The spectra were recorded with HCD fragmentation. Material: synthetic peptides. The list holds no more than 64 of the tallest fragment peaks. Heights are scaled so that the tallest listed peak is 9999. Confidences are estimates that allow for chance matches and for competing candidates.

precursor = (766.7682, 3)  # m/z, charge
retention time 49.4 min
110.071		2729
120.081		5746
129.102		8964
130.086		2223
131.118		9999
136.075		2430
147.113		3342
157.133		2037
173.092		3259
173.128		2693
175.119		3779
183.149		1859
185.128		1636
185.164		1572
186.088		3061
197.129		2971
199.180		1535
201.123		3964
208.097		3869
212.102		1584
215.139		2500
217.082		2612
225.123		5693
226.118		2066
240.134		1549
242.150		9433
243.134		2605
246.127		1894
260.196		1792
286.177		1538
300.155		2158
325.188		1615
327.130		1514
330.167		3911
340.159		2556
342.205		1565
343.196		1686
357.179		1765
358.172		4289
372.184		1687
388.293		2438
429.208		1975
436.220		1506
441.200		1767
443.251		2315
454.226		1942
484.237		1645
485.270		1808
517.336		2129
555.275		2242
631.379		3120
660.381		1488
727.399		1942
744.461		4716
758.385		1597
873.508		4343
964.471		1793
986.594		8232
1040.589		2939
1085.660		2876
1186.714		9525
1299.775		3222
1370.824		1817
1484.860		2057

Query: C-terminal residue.
Residue: lysine (K).

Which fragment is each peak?
147.113 → y1
260.196 → y2
388.293 → y3
517.336 → y4
631.379 → y5
744.461 → y6
873.508 → y7
986.594 → y8
1085.660 → y9
1186.714 → y10
1299.775 → y11
1370.824 → y12
1484.860 → y13
242.150 → b2
343.196 → b3
129.102 → y1-H2O
130.086 → y1-NH3
225.123 → b2-NH3
325.188 → b3-H2O
441.200 → b4-NH3
286.177 → internal LAT
300.155 → internal DLA
330.167 → internal TDL
342.205 → internal VLE
357.179 → internal ELN
358.172 → internal ATAN
443.251 → internal TVLE
485.270 → internal LNEK

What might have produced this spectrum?
LQTDLATANAITVLELNEKIK [very high]

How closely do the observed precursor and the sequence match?
A theoretical m/z of 766.7687 puts the error at -0.6 ppm.

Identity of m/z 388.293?
m/z 388.293 is labelled y3, which refers to the last 3 residues (KIK), charge 1+.

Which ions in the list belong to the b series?
b2 and b3.